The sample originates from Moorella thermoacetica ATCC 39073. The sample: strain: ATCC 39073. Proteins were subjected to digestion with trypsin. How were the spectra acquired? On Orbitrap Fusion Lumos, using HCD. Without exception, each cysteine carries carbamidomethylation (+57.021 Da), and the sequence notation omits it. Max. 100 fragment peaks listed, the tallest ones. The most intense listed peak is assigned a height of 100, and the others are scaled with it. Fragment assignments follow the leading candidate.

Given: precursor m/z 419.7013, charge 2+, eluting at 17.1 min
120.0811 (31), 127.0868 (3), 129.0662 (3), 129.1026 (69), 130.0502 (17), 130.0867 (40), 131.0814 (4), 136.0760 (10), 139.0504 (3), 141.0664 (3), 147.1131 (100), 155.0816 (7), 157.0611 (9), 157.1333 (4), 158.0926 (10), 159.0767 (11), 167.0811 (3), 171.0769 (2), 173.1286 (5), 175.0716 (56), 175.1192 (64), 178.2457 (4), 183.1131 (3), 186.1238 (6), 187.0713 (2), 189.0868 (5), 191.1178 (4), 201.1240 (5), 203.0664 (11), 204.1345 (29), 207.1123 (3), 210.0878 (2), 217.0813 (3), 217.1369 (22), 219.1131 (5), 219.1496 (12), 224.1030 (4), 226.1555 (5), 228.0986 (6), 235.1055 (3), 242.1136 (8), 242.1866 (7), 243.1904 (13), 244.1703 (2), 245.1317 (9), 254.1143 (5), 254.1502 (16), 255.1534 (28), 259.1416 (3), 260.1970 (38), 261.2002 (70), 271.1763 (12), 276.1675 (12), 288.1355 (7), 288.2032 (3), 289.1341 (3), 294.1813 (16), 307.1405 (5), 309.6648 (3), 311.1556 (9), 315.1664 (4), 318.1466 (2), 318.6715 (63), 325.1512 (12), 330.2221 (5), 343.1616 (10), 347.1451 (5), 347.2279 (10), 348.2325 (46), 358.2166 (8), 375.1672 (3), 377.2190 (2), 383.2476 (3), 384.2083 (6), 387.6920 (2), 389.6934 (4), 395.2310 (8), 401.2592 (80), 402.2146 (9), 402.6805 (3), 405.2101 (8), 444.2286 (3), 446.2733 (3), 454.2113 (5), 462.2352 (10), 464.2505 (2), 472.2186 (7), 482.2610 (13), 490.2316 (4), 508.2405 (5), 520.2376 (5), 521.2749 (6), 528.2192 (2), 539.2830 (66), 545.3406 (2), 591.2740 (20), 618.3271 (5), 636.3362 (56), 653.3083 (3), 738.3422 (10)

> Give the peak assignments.
m/z 147.1131: y1+ +K
m/z 294.1813: y2+ +F
m/z 395.2310: y3+ +T
m/z 482.2610: y4+ +S
m/z 539.2830: y5+ +G
m/z 636.3362: y6+ +P
m/z 318.6715: y6++
m/z 203.0664: b2+ +DS
m/z 129.1026: y1-H2O+
m/z 130.0867: y1-NH3+
m/z 377.2190: y3-H2O+
m/z 464.2505: y4-H2O+
m/z 521.2749: y5-H2O+
m/z 618.3271: y6-H2O+
m/z 309.6648: y6-H2O++
m/z 175.0716: a2+
m/z 224.1030: internal SPG-H2O
m/z 242.1136: internal SPG
m/z 343.1616: internal PGST
m/z 490.2316: internal PGSTF
m/z 120.0811: immonium F

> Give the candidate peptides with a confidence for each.
DSPGSTFK
Certainty: 99%

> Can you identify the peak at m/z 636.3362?
m/z 636.3362, ion y6+, the last 6 residues (PGSTFK), charge 1+.